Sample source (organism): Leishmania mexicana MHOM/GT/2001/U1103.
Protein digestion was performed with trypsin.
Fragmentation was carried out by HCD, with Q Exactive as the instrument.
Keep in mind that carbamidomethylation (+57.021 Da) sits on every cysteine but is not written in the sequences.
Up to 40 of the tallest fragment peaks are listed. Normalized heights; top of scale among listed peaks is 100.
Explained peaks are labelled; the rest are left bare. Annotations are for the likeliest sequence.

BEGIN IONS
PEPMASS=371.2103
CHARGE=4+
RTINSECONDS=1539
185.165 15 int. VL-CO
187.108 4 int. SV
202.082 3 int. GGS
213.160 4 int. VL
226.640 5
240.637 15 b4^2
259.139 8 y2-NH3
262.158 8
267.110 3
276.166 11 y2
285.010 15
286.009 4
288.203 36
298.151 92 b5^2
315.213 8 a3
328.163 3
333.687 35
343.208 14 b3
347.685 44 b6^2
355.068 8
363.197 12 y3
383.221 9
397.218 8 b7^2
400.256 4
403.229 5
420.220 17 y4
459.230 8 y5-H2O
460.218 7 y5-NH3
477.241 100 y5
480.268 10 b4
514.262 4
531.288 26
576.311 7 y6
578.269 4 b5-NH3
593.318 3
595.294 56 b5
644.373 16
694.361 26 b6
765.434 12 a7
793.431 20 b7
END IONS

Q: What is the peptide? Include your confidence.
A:
#1 RSVHDVVLVGGSTR - firm

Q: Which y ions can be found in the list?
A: y2, y3, y4, y5 and y6.

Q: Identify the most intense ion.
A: At m/z 477.241: y5, corresponding to the last 5 residues (GGSTR), charge 1+.